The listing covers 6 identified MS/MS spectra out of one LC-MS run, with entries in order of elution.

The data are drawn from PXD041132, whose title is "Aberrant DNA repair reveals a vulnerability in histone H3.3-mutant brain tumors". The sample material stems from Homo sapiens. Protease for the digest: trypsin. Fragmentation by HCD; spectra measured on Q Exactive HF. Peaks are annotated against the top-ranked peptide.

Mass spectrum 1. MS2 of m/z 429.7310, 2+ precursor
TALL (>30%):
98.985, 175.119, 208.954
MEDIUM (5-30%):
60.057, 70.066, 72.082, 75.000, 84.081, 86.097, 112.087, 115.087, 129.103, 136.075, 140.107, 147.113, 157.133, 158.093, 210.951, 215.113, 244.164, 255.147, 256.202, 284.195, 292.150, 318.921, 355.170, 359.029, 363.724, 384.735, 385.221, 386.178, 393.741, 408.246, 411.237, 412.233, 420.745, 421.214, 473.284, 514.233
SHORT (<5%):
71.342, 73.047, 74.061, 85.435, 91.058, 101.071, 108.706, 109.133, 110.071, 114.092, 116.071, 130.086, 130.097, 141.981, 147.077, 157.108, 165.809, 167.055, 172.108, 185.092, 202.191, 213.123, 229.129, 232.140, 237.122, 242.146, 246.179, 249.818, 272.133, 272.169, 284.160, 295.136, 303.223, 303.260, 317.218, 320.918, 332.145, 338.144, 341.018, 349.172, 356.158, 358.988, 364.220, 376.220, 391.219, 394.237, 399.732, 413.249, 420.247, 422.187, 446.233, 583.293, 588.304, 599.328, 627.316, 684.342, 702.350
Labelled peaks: 175.119: y1 +R, 232.140: y2 +G, 473.284: y4 +QI, 588.304: y5 +D, 702.350: y6 +N, 386.178: b3 +RND, 514.233: b4 +Q, 627.316: b5 +I, 684.342: b6 +G, 157.108: y1-H2O, 158.093: y1-NH3, 215.113: y2-NH3, 599.328: a5, 421.214: precursor-NH3++, 86.097: Imm-L/I, 101.071: Imm-Q, 112.087: Imm-R-NH3
Best hit: RNDQIGR [0.98]
Modifications: none
Mass error: +0.8 ppm

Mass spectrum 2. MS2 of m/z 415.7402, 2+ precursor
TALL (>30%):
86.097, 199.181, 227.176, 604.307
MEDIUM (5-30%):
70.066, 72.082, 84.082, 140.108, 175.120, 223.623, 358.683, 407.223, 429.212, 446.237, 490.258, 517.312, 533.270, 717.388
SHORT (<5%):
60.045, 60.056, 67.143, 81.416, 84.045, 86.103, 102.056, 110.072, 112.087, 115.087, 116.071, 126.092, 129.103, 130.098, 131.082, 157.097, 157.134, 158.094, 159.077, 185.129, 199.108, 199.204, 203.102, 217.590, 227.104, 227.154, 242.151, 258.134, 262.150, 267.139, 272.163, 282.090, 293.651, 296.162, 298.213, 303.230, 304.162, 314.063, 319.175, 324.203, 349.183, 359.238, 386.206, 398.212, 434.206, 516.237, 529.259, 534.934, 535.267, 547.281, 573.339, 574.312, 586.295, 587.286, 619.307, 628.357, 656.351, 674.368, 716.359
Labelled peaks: 175.120: y1 +R, 262.150: y2 +S, 349.183: y3 +S, 446.237: y4 +P, 223.623: y4++, 533.270: y5 +S, 267.139: y5++, 604.307: y6 +A, 717.388: y7 +L, 227.176: b2 +LL, 298.213: b3 +A, 158.094: y1-NH3, 429.212: y4-NH3, 516.237: y5-NH3, 258.134: y5-H2O++, 586.295: y6-H2O, 587.286: y6-NH3, 293.651: y6-H2O++, 199.181: a2, 407.223: precursor-NH3++, 131.082: int AS-CO, 157.134: int LA-CO, 159.077: int AS, 185.129: int LA, 272.163: int LAS, 60.045: Imm-S, 70.066: Imm-P, 86.097: Imm-L/I, 112.087: Imm-R-NH3
Best hit: LLASPSSR [0.99]
Modifications: none
Mass error: +0.1 ppm

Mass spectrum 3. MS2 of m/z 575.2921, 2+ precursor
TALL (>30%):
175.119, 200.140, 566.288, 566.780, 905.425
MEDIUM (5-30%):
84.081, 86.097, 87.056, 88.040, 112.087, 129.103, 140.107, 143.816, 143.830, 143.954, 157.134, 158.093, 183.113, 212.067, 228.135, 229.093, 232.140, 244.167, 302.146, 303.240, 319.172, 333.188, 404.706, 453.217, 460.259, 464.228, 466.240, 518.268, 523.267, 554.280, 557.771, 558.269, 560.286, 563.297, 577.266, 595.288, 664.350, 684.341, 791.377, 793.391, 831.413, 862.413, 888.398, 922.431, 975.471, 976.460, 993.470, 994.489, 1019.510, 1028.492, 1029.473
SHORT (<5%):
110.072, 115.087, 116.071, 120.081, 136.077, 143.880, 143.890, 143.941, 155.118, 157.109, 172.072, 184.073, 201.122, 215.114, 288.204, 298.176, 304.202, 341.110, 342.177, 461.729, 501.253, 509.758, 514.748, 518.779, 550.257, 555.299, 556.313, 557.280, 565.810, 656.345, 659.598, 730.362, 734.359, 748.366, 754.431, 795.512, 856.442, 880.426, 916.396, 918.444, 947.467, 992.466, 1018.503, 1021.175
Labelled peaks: 175.119: y1 +R, 232.140: y2 +G, 319.172: y3 +S, 466.240: y4 +F, 595.288: y5 +E, 404.706: y7++ +GR, 461.729: y8++ +N, 518.268: y9++ +L, 228.135: b2 +NL, 342.177: b3 +N, 555.299: b5 +GR, 684.341: b6 +E, 831.413: b7 +F, 918.444: b8 +S, 975.471: b9 +G, 157.109: y1-H2O, 158.093: y1-NH3, 215.114: y2-NH3, 302.146: y3-NH3, 577.266: y5-H2O, 734.359: y6-NH3, 791.377: y7-NH3, 905.425: y8-NH3, 453.217: y8-NH3++, 1018.503: y9-NH3, 509.758: y9-NH3++, 87.056: a1, 200.140: a2, 656.345: a6, 947.467: a9, 566.288: precursor-H2O++, 566.780: precursor-NH3++, 172.072: int NG, 86.097: Imm-L/I, 112.087: Imm-R-NH3, 120.081: Imm-F
Best hit: NLNGREFSGR [0.99]
Modifications: none
Mass error: +0.9 ppm

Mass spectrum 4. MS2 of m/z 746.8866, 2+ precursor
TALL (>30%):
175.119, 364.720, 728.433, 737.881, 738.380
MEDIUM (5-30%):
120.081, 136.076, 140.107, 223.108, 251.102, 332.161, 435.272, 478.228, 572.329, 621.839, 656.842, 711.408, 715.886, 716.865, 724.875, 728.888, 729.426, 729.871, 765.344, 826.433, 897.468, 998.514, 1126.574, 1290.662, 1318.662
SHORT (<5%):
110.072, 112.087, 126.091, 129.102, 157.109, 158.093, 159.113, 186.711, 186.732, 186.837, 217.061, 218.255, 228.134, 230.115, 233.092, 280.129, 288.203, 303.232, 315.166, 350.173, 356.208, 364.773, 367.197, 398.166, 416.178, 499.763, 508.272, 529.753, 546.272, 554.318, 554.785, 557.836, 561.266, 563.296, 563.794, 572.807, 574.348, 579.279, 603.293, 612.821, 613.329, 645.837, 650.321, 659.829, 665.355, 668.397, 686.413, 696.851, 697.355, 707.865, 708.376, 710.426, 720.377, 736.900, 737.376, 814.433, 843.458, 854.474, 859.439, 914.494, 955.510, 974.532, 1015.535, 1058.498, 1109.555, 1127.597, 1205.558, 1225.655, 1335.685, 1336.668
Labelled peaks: 175.119: y1 +R, 288.203: y2 +L, 435.272: y3 +F, 728.433: y5 +HR, 843.458: y6 +D, 914.494: y7 +A, 1015.535: y8 +T, 508.272: y8++, 621.839: y10++ +VQ, 665.355: y11++ +S, 251.102: b2 +YS, 350.173: b3 +V, 478.228: b4 +Q, 579.279: b5 +T, 650.321: b6 +A, 765.344: b7 +D, 1058.498: b9 +HR, 529.753: b9++, 1205.558: b10 +F, 603.293: b10++, 1318.662: b11 +L, 659.829: b11++, 157.109: y1-H2O, 158.093: y1-NH3, 574.348: y4-NH3, 711.408: y5-NH3, 826.433: y6-NH3, 897.468: y7-NH3, 998.514: y8-NH3, 499.763: y8-NH3++, 1126.574: y9-NH3, 563.296: y9-H2O++, 563.794: y9-NH3++, 1225.655: y10-NH3, 612.821: y10-H2O++, 613.329: y10-NH3++, 656.842: y11-NH3++, 233.092: b2-H2O, 332.161: b3-H2O, 561.266: b5-H2O, 223.108: a2, 1290.662: a11, 737.881: precursor-H2O++, 738.380: precursor-NH3++, 228.134: int VQ, 230.115: int QT, 315.166: int SVQ, 416.178: int QTAD, 554.318: int HRFL, 110.072: Imm-H, 112.087: Imm-R-NH3, 120.081: Imm-F, 136.076: Imm-Y
Best hit: YSVQTADHRFLR [0.99]
Modifications: none
Mass error: +0.3 ppm

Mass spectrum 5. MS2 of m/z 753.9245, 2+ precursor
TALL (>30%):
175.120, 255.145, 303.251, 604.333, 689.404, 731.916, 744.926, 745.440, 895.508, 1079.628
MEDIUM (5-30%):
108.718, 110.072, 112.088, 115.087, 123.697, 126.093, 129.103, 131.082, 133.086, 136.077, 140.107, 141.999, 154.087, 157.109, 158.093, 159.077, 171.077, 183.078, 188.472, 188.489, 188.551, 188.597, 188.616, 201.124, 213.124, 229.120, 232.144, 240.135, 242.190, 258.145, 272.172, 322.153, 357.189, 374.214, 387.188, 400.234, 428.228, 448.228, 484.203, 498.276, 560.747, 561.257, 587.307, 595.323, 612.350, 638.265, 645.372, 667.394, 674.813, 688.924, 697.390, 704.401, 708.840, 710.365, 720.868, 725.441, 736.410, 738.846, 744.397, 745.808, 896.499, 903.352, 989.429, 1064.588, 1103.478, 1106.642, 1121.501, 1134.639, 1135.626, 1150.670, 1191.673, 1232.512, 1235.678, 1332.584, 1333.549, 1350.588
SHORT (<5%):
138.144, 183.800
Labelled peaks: 175.120: y1 +R, 272.172: y2 +P, 612.350: y6, 725.441: y7 +L, 1079.628: y11, 1150.670: y12 +A, 689.404: y14++ +AR, 357.189: b3 +EAR, 428.228: b4 +A, 895.508: b9, 1134.639: b12 +PAA, 1235.678: b13 +T, 157.109: y1-H2O, 158.093: y1-NH3, 255.145: y2-NH3, 498.276: y5-NH3, 595.323: y6-NH3, 645.372: y13-NH3++, 183.078: b2-H2O, 400.234: a4, 1106.642: a12, 744.926: precursor-H2O++, 240.135: int APA, 258.145: int ASV, 112.088: Imm-R-NH3
Best hit: EARAPASVLPAATPR [0.99]
Modifications: none
Mass error: +2.0 ppm

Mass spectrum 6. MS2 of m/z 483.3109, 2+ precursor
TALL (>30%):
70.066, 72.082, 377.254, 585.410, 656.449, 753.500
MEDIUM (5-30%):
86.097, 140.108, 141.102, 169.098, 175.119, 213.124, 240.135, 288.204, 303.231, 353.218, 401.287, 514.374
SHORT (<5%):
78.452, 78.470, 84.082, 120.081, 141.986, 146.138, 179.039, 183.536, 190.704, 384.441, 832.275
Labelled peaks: 175.119: y1 +R, 288.204: y2 +L, 401.287: y3 +I, 514.374: y4 +L, 585.410: y5 +A, 656.449: y6 +A, 753.500: y7 +P, 377.254: y7++, 213.124: b2 +(+42.01)-AV, 141.102: int PA-CO, 169.098: int PA, 240.135: int PAA, 353.218: int PAAL, 70.066: Imm-P, 72.082: Imm-V, 86.097: Imm-L/I
Best hit: (+42.01)-AVPAALILR [0.99]
Modifications: acetylation on the N-terminus
Mass error: +0.3 ppm